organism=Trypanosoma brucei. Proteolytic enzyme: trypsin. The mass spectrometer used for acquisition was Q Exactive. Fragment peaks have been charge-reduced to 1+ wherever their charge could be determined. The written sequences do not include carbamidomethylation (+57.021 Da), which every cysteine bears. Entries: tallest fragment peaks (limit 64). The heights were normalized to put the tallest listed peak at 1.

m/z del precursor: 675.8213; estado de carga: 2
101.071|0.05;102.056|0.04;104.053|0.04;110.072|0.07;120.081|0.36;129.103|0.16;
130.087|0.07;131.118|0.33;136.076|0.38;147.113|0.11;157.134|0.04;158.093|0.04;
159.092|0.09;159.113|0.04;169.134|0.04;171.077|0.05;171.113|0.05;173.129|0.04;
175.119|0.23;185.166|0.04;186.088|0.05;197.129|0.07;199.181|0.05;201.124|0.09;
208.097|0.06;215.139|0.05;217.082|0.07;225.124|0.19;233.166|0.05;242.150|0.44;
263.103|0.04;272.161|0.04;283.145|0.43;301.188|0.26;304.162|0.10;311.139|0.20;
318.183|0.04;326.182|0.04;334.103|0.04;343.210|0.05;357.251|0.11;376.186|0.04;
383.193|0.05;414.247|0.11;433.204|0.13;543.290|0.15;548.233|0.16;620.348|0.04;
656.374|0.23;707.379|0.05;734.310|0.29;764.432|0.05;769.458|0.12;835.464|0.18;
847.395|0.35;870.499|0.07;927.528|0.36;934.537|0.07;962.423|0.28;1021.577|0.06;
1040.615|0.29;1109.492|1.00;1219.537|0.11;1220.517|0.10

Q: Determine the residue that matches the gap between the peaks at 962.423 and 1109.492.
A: Observed difference: 147.069. Matching residue: phenylalanine (F). Residue mass: 147.068.

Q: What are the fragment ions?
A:
y(1) +R 175.119
y(2) +E 304.162
y(3) +E 433.204
y(4) +D 548.233
y(5) +W 734.310
y(6) +L 847.395
y(7) +D 962.423
y(8) +F 1109.492
b(2) +LQ 242.150
y(1)-NH3 158.093
y(9)-H2O 1219.537
y(9)-NH3 1220.517
b(2)-NH3 225.124
int. FD 263.103
int. FDL 376.186
imm Q 101.071
imm E 102.056
imm F 120.081
imm W 159.092

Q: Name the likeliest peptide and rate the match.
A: LQFDLWDEER (99%)

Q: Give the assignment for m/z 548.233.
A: m/z 548.233 = y(4); the last 4 residues (DEER), charge 1+.